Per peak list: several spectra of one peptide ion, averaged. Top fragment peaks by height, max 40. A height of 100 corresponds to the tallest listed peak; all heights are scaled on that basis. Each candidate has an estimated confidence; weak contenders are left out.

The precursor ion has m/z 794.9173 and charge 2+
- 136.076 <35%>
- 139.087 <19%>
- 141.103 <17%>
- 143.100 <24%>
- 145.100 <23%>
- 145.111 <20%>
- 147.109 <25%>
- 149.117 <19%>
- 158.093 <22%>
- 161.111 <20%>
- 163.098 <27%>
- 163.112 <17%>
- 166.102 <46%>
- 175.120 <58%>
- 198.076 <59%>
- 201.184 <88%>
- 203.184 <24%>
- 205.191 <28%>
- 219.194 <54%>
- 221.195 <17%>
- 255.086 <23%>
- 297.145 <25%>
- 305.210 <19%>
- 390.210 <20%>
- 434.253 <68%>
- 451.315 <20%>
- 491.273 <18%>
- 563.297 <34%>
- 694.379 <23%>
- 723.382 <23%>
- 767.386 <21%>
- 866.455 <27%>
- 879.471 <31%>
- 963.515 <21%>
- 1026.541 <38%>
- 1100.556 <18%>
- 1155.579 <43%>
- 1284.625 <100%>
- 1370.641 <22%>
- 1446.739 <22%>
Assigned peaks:
ion	m/z
y1	175.120
y4	390.210
y7	723.382
y9	879.471
y10	1026.541
y11	1155.579
b1	434.253
b2	563.297
b4	767.386
b5	866.455
b7	1100.556
y1-17	158.093
imm. Y	136.076
tag ion	305.210
Top hit: [iTRAQ8plex]-EEFGVYAVASGR 0.99
Molecular formula: C64[13C]7H109N18[15N]O22 | Calculated mass: 1587.8200 Da | Bonds covered: 8 of 11 | From protein: Aspartate aminotransferase (aspC, P00509) | Protein positions: 363-374 | Stretches of unproven order: Y6-A7, A9-G11

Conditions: Sampled organism(s): Escherichia coli. The spectra were recorded with HCD fragmentation.